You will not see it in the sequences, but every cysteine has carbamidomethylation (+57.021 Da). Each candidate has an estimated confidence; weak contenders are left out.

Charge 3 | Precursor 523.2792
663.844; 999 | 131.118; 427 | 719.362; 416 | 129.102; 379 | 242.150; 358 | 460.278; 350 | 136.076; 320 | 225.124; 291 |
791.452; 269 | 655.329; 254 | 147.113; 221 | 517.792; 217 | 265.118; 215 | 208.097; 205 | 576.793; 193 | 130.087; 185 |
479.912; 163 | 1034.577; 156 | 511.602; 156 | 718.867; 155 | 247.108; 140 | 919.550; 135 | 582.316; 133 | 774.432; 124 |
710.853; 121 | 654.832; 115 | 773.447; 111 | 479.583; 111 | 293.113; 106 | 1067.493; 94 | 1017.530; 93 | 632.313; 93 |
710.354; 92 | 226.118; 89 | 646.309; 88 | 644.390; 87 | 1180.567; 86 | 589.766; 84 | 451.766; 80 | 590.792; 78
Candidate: LQYEDKFRNNLK
Match confidence: firm
Modified residues: none
Calculated monoisotopic mass: 1566.8154 Da
Error: +0.2 ppm
Intensity explained: 69%
Measured neutral mass: 1566.816 Da
Order not shown by the fragments: L1-Q2, R8-L11
Marked peaks: 129.102 = y1-H2O | 130.087 = y1-NH3 | 136.076 = imm Y | 147.113 = y1 | 225.124 = b2-NH3 | 242.150 = b2 | 265.118 = YE-CO internal | 293.113 = YE internal | 451.766 = y7-NH3++ | 460.278 = y7++ | 517.792 = y8++ | 582.316 = y9++ | 644.390 = y5 | 646.309 = b10-NH3++ | 655.329 = y10-NH3++ | 663.844 = y10++ | 718.867 = y11-H2O++ | 719.362 = y11-NH3++ | 774.432 = y6-NH3 | 791.452 = y6 | 919.550 = y7 | 1034.577 = y8

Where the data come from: organism=Homo sapiens. The proteins underwent trypsin digestion. The fragmentation method was HCD.